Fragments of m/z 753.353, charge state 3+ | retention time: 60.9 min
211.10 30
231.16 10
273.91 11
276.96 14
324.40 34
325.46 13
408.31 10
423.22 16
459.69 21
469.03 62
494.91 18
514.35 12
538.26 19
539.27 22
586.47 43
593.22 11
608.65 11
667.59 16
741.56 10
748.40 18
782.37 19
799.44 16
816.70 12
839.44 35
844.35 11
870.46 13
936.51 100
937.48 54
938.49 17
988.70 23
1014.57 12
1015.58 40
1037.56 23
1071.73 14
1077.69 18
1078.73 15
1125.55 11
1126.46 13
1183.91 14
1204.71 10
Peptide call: PLIYVTENGFSTPGDEDFEK - 99%
Modifications: none; Monoisotopic mass: 2257.0427 Da; Bonds covered: 11 of 19; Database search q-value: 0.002; Measured neutral mass: 2257.037 Da; Peptide ends: one end was not made by the enzyme; Residues whose order the peaks leave open: P1-L2, Y4-V5, T6-E7, N8-S11, F18-K20
Fragment assignments: 211.10 -> b(2), 324.40 -> b(3), 423.22 -> y(3), 469.03 -> y(8)++, 538.26 -> y(4), 586.47 -> b(5), 667.59 -> y(5), 782.37 -> y(6), 816.70 -> b(7), 839.44 -> y(7), 936.51 -> y(8), 937.48 -> y(8) 13C, 1015.58 -> y(18)-H2O++, 1037.56 -> y(9)

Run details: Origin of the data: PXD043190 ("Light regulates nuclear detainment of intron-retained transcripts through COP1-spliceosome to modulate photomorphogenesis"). The sample was taken from Arabidopsis thaliana. Sample details: genotype: DCS4 overexpression (Flag tag); treatment: immunoprecipitation bait DCS4 (Flag tag). The peptides result from digestion with trypsin. Spectra were recorded on Orbitrap Fusion using HCD fragmentation. The fragment scans are low resolution (about ±0.5 m/z).